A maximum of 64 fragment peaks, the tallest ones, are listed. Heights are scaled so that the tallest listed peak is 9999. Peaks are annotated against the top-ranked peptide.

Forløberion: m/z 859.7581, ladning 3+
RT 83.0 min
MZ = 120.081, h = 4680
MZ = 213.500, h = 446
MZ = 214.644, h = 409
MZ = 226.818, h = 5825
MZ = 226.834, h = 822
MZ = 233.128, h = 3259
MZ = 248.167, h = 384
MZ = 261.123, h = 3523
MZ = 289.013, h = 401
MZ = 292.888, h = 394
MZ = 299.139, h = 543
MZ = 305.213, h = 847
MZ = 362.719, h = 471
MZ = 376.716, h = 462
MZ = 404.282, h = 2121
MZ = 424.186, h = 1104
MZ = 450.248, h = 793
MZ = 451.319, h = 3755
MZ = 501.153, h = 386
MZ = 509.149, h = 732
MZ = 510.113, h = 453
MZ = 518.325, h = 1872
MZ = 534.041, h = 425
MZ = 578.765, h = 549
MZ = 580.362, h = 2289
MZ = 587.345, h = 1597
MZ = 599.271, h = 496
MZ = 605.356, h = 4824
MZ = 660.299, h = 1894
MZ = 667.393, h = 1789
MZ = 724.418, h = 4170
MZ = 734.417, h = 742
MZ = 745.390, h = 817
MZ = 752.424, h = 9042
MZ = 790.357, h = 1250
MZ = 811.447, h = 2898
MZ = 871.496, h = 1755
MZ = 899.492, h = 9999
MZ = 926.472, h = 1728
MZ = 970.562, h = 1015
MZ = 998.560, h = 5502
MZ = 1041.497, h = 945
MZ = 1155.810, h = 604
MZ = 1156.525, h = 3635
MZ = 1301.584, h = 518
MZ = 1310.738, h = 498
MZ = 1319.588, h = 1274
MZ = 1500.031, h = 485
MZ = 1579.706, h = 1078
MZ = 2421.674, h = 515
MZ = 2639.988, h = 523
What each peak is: 451.319 = y1 | 580.362 = y2 | 667.393 = y3 | 724.418 = y4 | 811.447 = y5 | 926.472 = y6 | 1041.497 = y7 | 1156.525 = y8 | 578.765 = y8^2+ | 1319.588 = y9 | 660.299 = y9^2+ | 1579.706 = y11 | 790.357 = y11^2+ | 404.282 = b1 | 518.325 = b2 | 605.356 = b3 | 752.424 = b4 | 899.492 = b5 | 998.560 = b6 | 1301.584 = y9-H2O | 587.345 = b3-H2O | 734.417 = b4-H2O | 871.496 = a5 | 970.562 = a6 | 233.128 = internal PY-CO | 261.123 = internal PY | 424.186 = internal PYY | 509.149 = internal YN[+0.9840]DD | 120.081 = immonium F | 305.213 = intact tag
Top hit: [+304.2071]-VNSFFVPYYN[+0.9840]DDSGSEK[+304.2071] [near certain, 99%]
Modifications: a TMTpro tag on the N-terminus, deamidation on N10 and a TMTpro tag on K17
Monoisotopic mass: 2576.2568 Da
Explained intensity: 83%
Backbone bonds with an ion: 15 of 16
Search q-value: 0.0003
Species: Bdellovibrio bacteriovorus
Observed mass: 2576.252 Da
Order not fixed by the main ion series: P7-Y8

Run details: Digested with trypsin. Instrument | Orbitrap Fusion Lumos.